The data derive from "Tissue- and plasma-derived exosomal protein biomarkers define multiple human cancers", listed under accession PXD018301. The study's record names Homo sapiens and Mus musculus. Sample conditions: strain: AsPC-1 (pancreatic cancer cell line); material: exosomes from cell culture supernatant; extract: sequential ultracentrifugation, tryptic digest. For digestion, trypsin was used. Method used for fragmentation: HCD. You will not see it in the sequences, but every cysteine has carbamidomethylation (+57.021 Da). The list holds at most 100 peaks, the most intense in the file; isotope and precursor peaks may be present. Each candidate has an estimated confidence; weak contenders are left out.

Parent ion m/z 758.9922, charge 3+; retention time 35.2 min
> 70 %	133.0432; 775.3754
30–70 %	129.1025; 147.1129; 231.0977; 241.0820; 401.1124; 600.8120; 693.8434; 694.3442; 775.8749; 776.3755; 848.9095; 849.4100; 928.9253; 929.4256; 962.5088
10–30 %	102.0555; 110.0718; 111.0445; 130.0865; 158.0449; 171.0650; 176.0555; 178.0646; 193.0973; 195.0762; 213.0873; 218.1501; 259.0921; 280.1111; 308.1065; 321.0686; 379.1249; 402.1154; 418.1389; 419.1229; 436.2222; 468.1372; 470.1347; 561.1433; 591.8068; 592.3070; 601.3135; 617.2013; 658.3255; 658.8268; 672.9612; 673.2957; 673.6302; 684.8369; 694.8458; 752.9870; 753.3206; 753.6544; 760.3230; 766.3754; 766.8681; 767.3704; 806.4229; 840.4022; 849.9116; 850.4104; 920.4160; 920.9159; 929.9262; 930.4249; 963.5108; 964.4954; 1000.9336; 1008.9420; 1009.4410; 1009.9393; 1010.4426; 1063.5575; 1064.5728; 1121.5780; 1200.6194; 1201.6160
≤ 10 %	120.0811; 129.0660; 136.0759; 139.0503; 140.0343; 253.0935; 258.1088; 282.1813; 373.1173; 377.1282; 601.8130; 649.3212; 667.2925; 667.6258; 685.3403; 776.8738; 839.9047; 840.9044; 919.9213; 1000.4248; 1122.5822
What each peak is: y1 at 147.1129 | y2 at 218.1501 | y4 at 436.2222 | y7 at 806.4229 | y9 at 962.5088 | y10 at 1063.5575 | y11 at 1200.6194 | y11^2+ at 600.8120 | y12^2+ at 658.3255 | y13^2+ at 693.8434 | y14^2+ at 775.3754 | y15^2+ at 848.9095 | y16^2+ at 928.9253 | y17^2+ at 1008.9420 | y17^3+ at 672.9612 | b2 at 259.0921 | b3 at 419.1229 | y1-H2O at 129.1025 | y1-NH3 at 130.0865 | y11-H2O^2+ at 591.8068 | y12-H2O^2+ at 649.3212 | y13-H2O^2+ at 684.8369 | y14-H2O^2+ at 766.3754 | y15-H2O^2+ at 839.9047 | y15-NH3^2+ at 840.4022 | y16-H2O^2+ at 919.9213 | y16-NH3^2+ at 920.4160 | y17-NH3^2+ at 1000.4248 | b2-H2O at 241.0820 | b3-H2O at 401.1124 | b4-H2O at 561.1433 | a1 at 102.0555 | a2 at 231.0977 | p-H2O^3+ at 752.9870 | DH internal at 253.0935 | CF-CO internal at 280.1111 | CF internal at 308.1065 | CC internal at 321.0686 | CCF internal at 468.1372 | H immonium at 110.0718 | F immonium at 120.0811 | C(cam) immonium at 133.0432 | Y immonium at 136.0759 | b3-H2O M+1 at 402.1154 | y11-H2O^2+ M+1 at 592.3070 | y11^2+ M+1 at 601.3135 | y11^2+ M+2 at 601.8130 | y12^2+ M+1 at 658.8268 | y17^3+ M+1 at 673.2957 | y17^3+ M+2 at 673.6302 | y13-H2O^2+ M+1 at 685.3403 | y13^2+ M+1 at 694.3442 | y13^2+ M+2 at 694.8458 | p-H2O^3+ M+1 at 753.3206 | p-H2O^3+ M+2 at 753.6544 | y14^2+ M+1 at 775.8749 | y14^2+ M+2 at 776.3755 | y14^2+ M+3 at 776.8738 | y15-NH3^2+ M+1 at 840.9044 | y15^2+ M+1 at 849.4100 | y15^2+ M+2 at 849.9116 | y15^2+ M+3 at 850.4104 | y16-NH3^2+ M+1 at 920.9159 | y16^2+ M+1 at 929.4256 | y16^2+ M+2 at 929.9262 | y16^2+ M+3 at 930.4249 | y9 M+1 at 963.5108 | y17-NH3^2+ M+1 at 1000.9336 | y17^2+ M+1 at 1009.4410 | y17^2+ M+2 at 1009.9393 | y17^2+ M+3 at 1010.4426 | y11 M+1 at 1201.6160
Possible identities:
1) EECCFYADHTGVVRDSMAK - confident
PTMs: only the fixed ones | Elemental formula: C94H143N27O33S3 | Calculated mass: 2273.9504 Da | Precursor error: +1.9 ppm | Explained intensity: 80% | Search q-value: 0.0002 | Neutral mass: 2273.955 Da | Stretches of unproven order: G11-V12, V13-D15, S16-M17